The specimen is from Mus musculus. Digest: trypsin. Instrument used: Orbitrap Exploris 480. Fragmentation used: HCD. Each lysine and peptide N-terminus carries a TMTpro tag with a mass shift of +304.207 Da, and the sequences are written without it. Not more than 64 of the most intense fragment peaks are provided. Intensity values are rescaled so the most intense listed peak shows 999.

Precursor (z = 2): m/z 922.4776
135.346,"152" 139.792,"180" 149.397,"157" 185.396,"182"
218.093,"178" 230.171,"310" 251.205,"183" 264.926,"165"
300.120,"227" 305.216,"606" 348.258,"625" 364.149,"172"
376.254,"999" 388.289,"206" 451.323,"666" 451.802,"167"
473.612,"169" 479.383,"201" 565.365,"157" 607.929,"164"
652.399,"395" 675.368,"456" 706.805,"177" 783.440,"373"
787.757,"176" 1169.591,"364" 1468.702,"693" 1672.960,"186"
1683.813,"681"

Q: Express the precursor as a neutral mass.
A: By the relation M = (m/z − 1.00728) × 2, M is 1842.941 Da.

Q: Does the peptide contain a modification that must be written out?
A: None.

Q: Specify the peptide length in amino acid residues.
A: 12 residues.

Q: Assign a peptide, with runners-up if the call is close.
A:
  APSDVGDDMSNK (prob. 99%)

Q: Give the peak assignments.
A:
- 300.120: int(PSD)
- 305.216: intact tag
- 348.258: a1
- 376.254: b1
- 451.323: y1
- 565.365: y2
- 652.399: y3
- 675.368: b4
- 783.440: y4
- 1169.591: y8
- 1468.702: y11

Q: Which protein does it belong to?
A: Syndecan-4 (Sdc4, O35988), residues 117 to 128.

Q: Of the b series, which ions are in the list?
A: b1 and b4.

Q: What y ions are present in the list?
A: y1, y2, y3, y4, y8 and y11.

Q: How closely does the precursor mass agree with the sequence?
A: m/z calculated: 922.4712. Resulting error: +6.9 ppm.